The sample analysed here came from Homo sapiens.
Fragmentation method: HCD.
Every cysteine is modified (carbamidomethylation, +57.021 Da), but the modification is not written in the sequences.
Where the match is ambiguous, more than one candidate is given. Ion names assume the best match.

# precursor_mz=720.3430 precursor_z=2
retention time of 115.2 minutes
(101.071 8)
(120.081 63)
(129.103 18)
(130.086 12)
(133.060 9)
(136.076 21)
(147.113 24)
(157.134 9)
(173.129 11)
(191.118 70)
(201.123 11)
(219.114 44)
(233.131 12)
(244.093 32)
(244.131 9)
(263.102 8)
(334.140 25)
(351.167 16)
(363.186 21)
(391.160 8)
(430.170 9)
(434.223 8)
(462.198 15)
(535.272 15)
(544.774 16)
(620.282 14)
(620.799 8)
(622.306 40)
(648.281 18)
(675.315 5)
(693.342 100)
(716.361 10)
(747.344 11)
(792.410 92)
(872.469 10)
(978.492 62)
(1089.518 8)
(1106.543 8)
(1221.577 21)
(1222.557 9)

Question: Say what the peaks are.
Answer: y7 (693.34) | y8 (792.41) | a2 (191.12) | immonium F (120.08) | y9 (978.49) | b2 (219.11) | y6 (622.31) | DQ internal (244.09) | b3 (334.14) | y1 (147.11) | y11 (1221.58) | y3 (363.19) | y1-18 (129.10) | b5 (648.28) | y10-18(2+) (544.77) | y5 (535.27) | b4 (462.20) | a5 (620.28) | y1-17 (130.09) | b6 (747.34) | DQW internal (430.17) | y4 (434.22) | immonium Q (101.07) | FDQ internal (391.16) | FD internal (263.10) | y10-17 (1089.52) | y10 (1106.54)

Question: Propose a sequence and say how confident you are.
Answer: AFDQWVASTASEK (very high)

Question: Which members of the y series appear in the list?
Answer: y1, y3, y4, y5, y6, y7, y8, y9, y10 and y11.